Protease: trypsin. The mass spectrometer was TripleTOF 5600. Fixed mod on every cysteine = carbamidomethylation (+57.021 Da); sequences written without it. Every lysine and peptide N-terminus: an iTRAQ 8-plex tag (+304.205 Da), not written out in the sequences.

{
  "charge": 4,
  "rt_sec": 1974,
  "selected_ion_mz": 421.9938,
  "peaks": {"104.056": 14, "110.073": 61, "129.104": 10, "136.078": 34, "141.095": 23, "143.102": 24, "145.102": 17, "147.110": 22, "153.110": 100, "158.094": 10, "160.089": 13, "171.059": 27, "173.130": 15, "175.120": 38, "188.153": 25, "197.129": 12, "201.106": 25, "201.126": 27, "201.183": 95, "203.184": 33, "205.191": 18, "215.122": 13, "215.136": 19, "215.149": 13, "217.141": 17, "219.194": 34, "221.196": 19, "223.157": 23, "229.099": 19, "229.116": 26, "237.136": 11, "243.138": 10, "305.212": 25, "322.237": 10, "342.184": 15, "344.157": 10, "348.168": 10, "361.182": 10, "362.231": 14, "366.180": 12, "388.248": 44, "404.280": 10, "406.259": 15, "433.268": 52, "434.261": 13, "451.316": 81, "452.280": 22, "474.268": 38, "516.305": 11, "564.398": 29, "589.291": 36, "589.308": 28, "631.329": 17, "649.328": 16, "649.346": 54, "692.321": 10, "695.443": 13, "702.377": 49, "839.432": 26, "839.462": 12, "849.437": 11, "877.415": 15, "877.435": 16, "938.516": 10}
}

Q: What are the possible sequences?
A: QTDPMIMLK
Estimated confidence: high

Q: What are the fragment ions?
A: 305.21 cleaved tag | 433.27 b1 | 451.32 y1 | 516.31 b2-H2O | 564.40 y2 | 631.33 b3-H2O | 649.35 b3 | 695.44 y3 | 849.44 a5 | 877.44 b5

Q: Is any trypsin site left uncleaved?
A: None were missed.

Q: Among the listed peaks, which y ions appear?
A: y1, y2 and y3.

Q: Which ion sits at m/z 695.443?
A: The peak at m/z 695.443 is assigned to y3, which represents the last 3 residues (MLK), charge 1+.

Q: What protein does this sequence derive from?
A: WD40 repeat-containing protein SMU1 (Smu1, Q3UKJ7), residues 99 to 107.